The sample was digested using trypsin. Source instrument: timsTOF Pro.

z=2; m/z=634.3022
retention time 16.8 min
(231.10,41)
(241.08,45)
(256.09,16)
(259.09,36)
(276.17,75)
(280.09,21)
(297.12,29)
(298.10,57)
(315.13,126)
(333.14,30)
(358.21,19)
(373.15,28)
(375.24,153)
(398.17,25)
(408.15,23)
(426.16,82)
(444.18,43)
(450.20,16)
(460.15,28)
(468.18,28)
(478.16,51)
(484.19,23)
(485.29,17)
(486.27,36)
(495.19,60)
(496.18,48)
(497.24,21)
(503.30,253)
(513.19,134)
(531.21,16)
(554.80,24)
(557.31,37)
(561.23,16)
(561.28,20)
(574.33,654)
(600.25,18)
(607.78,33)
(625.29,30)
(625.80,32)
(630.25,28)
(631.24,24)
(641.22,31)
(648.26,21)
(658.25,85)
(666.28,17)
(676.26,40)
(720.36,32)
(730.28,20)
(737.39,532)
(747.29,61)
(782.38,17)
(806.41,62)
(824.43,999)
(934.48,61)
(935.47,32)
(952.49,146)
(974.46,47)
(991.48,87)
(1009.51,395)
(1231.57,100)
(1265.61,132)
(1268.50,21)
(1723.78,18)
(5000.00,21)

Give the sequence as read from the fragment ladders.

The neutral mass calculated from the precursor m/z 634.3022 and charge 2+ is 1266.590 Da.

From a start of water plus a proton (19.018), the y ions read from the C-terminal end:
y2 276.17: +257.15 = a gap that fits E + K, or R + T (order open)
y3 375.24: +99.07 = V
y4 503.30: +128.06 = Q
y5 574.33: +71.03 = A
y6 737.39: +163.06 = Y
y7 824.43: +87.04 = S
y8 952.49: +128.06 = Q
y9 1009.51: +57.02 = G
Beyond the last y ion, up to the whole peptide (MH+): 258.09 = perhaps E + E

For the b series, read from the N-terminus and start from a proton (1.007):
b2 259.09: +258.08 = perhaps E + E
b4 444.18: +185.09 = a gap that fits A + N, or G + Q (order open)
b5 531.21: +87.03 = S

Putting the steps together: <gap 258.08>GQSYAQV<gap 257.15>. This is not a full sequence.

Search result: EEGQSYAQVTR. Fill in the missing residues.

EE accounts for the 258.08 gap (calc. 258.085).
TR accounts for the 257.15 gap (calc. 257.149).
The whole peptide comes to 1266.584 Da, against 1266.590 measured.

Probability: 0.99
Annotated peaks: 276.17 y2, 375.24 y3, 503.30 y4, 574.33 y5, 737.39 y6, 824.43 y7, 952.49 y8, 1009.51 y9, 259.09 b2, 444.18 b4, 531.21 b5, 358.21 y3-NH3, 485.29 y4-H2O, 486.27 y4-NH3, 557.31 y5-NH3, 720.36 y6-NH3, 806.41 y7-H2O, 934.48 y8-H2O, 935.47 y8-NH3, 241.08 b2-H2O, 298.10 b3-H2O, 426.16 b4-H2O, 513.19 b5-H2O, 676.26 b6-H2O, 747.29 b7-H2O, 231.10 a2, 625.29 prec-H2O^2+, 625.80 prec-NH3^2+, 297.12 int EGQ-H2O, 315.13 int EGQ, 450.20 int QSYA